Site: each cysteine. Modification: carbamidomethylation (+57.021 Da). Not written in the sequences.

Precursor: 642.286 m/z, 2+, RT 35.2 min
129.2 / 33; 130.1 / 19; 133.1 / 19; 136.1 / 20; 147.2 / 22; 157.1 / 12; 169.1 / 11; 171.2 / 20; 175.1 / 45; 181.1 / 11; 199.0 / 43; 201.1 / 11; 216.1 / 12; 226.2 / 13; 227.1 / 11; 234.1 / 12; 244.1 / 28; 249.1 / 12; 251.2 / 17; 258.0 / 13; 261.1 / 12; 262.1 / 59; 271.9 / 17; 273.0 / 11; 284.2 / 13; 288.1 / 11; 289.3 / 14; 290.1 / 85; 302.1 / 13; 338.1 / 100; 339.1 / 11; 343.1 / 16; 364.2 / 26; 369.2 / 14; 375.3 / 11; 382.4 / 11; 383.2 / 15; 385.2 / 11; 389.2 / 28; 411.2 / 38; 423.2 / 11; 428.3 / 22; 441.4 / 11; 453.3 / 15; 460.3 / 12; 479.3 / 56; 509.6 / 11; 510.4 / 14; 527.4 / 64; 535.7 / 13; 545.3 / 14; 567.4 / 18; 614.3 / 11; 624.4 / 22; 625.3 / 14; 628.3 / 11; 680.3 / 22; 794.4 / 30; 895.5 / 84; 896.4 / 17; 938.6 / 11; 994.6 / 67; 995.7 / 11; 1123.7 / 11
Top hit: CEVTNLNDYR
Match confidence: secure, 99%
Runners-up: none in contention
PTMs: only the fixed ones | Elemental formula: C52H82N16O20S | Calculated monoisotopic mass: 1282.5612 Da | Matched intensity: 43% | Backbone bonds with an ion: 8 of 9 | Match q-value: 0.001 | Measured neutral mass: 1282.557 Da | Cleavage: one end was not made by the enzyme | Residues the ladder does not order: C1-E2
Peak labels:
129.2 / 33 (unassigned); 130.1 / 19 (unassigned); 133.1 / 19 (a1); 136.1 / 20 (immonium Y); 147.2 / 22 (unassigned); 157.1 / 12 (y1-H2O); 169.1 / 11 (unassigned); 171.2 / 20 (unassigned); 175.1 / 45 (y1); 181.1 / 11 (unassigned); 199.0 / 43 (unassigned); 201.1 / 11 (unassigned); 216.1 / 12 (unassigned); 226.2 / 13 (unassigned); 227.1 / 11 (unassigned); 234.1 / 12 (unassigned); 244.1 / 28 (unassigned); 249.1 / 12 (unassigned); 251.2 / 17 (unassigned); 258.0 / 13 (unassigned); 261.1 / 12 (unassigned); 262.1 / 59 (a2); 271.9 / 17 (unassigned); 273.0 / 11 (unassigned); 284.2 / 13 (unassigned); 288.1 / 11 (unassigned); 289.3 / 14 (unassigned); 290.1 / 85 (b2); 302.1 / 13 (unassigned); 338.1 / 100 (y2); 339.1 / 11 (unassigned); 343.1 / 16 (unassigned); 364.2 / 26 (unassigned); 369.2 / 14 (unassigned); 375.3 / 11 (unassigned); 382.4 / 11 (unassigned); 383.2 / 15 (unassigned); 385.2 / 11 (unassigned); 389.2 / 28 (b3); 411.2 / 38 (unassigned); 423.2 / 11 (unassigned); 428.3 / 22 (unassigned); 441.4 / 11 (unassigned); 453.3 / 15 (y3); 460.3 / 12 (unassigned); 479.3 / 56 (unassigned); 509.6 / 11 (unassigned); 510.4 / 14 (unassigned); 527.4 / 64 (unassigned); 535.7 / 13 (unassigned); 545.3 / 14 (unassigned); 567.4 / 18 (y4); 614.3 / 11 (unassigned); 624.4 / 22 (unassigned); 625.3 / 14 (unassigned); 628.3 / 11 (unassigned); 680.3 / 22 (y5); 794.4 / 30 (y6); 895.5 / 84 (y7); 896.4 / 17 (y7 13C); 938.6 / 11 (unassigned); 994.6 / 67 (y8); 995.7 / 11 (y8 13C); 1123.7 / 11 (unassigned)

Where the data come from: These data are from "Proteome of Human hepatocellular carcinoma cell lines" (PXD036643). This sample is of Homo sapiens origin. Conditions of this sample: run type: fraction series; strain: HCCLM3; material: cultured cells; health: hepatocellular carcinoma; medium: DMEM with 10% fetal bovine serum; extract: whole-cell lysate tryptic peptides, high-pH reversed-phase fractionated; fraction: 2. The protein sample was treated with trypsin for digestion. Setup: Q Exactive HF, HCD. Expect fragment mass errors of up to 0.5 m/z.